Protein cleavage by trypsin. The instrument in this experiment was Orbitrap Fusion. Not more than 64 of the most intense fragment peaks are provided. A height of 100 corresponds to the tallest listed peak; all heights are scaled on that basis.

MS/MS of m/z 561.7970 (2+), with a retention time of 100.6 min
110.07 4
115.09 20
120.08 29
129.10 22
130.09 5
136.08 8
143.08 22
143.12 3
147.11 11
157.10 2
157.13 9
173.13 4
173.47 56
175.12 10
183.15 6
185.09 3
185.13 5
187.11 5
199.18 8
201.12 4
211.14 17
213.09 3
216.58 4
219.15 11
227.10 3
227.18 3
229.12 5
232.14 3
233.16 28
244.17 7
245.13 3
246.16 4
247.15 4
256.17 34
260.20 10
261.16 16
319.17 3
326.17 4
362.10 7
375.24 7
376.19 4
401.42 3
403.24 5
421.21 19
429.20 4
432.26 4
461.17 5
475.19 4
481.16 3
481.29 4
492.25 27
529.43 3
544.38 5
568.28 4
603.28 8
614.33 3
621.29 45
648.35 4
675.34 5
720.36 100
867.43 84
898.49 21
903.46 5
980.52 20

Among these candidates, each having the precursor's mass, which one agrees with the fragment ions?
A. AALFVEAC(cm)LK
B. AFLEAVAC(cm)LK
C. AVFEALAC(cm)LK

A

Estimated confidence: 0.99
Fragment matches:
115.09,a2
120.08,imm F
129.10,y1-H2O
130.09,y1-NH3
143.08,b2
147.11,y1
157.13,internal AL-CO
185.13,internal AL
201.12,internal VE-CO
219.15,internal FV-CO
229.12,internal VE
233.16,internal LF-CO
247.15,internal FV
256.17,b3
260.20,y2
261.16,internal LF
362.10,internal EAC(cm)
375.24,a4
376.19,internal FVE
403.24,b4
421.21,y3
461.17,internal VEAC(cm)
475.19,internal EAC(cm)L
492.25,y4
603.28,y5-H2O
621.29,y5
720.36,y6
867.43,y7
980.52,y8